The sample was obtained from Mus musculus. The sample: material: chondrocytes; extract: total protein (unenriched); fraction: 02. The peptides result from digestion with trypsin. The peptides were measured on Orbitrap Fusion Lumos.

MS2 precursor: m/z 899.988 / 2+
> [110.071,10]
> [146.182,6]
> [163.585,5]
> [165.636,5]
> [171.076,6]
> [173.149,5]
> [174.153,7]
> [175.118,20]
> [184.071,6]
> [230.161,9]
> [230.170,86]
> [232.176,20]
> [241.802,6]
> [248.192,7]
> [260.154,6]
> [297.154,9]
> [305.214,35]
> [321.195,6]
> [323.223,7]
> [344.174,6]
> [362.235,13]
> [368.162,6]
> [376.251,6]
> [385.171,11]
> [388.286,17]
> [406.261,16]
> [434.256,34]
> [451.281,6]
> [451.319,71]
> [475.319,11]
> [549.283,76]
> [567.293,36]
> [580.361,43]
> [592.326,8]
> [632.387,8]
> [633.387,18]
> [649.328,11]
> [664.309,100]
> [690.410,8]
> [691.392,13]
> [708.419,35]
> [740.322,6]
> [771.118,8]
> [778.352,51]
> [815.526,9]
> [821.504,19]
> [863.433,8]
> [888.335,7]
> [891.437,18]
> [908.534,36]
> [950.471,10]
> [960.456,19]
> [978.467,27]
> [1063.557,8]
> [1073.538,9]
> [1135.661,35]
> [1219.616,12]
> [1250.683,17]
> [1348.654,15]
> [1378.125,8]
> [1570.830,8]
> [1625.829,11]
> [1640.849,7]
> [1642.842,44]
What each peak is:
- 451.319: y1 +K[TMTpro]
- 580.361: y2 +E
- 708.419: y3 +Q
- 821.504: y4 +L
- 908.534: y5 +S
- 1135.661: y7 +NL
- 1250.683: y8 +N[Deamidated]
- 434.256: b1 +[TMTpro]-E
- 549.283: b2 +D
- 664.309: b3 +N[Deamidated]
- 778.352: b4 +N
- 891.437: b5 +L
- 978.467: b6 +S
- 1219.616: b8 +LQ
- 1348.654: b9 +E
- 690.410: y3-H2O
- 691.392: y3-NH3
- 960.456: b6-H2O
- 1073.538: b7-H2O
- 406.261: a1
- 950.471: a6
- 305.214: whole tag
Assignment: [TMTpro]-EDN[Deamidated]NLSLQEK[TMTpro] (prob. 99%)
Modified residues: a TMTpro tag on the N-terminus, deamidation on N3 and a TMTpro tag on K10
Theoretical neutral mass: 1797.9606 Da
Protein: Ras GTPase-activating-like protein IQGAP1 (Iqgap1, Q9JKF1)